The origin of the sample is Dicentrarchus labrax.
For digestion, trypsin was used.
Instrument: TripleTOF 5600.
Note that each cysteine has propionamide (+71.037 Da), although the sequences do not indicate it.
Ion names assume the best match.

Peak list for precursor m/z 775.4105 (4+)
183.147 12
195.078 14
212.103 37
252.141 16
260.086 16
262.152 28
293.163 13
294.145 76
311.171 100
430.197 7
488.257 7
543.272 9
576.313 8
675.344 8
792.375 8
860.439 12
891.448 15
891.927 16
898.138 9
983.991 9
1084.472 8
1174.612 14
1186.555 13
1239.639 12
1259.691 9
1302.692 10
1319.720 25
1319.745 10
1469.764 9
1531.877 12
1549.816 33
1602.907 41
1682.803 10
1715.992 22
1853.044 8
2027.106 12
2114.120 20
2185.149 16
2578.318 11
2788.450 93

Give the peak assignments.
195.078 -> b2-NH3+, 212.103 -> b2+, 262.152 -> y2+, 293.163 -> b3-H2O+, 294.145 -> b3-NH3+, 311.171 -> b3+, 576.313 -> y10++, 1174.612 -> y21++, 1302.692 -> y12-NH3+, 1319.720 -> y12+, 1531.877 -> y14+, 1549.816 -> p++, 1602.907 -> y15+, 1715.992 -> y16+, 1853.044 -> y17+, 2027.106 -> y18+, 2114.120 -> y19+, 2185.149 -> y20+, 2578.318 -> y23+, 2788.450 -> y25+

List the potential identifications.
#1 NPVPITEYASCHLALVPAHAVVTRPESR: firm, 99%

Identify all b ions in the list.
b2 and b3.

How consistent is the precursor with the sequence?
Taking 775.4106 as the calculated m/z, the error equals -0.1 ppm.

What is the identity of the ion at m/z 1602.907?
You are looking at y15+ at m/z 1602.907, which corresponds to the last 15 residues (ALVPAHAVVTRPESR), charge 1+.

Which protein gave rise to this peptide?
Serotransferrin (A0A8C4EL87), residues 606 to 633 (shared; other genes: 6).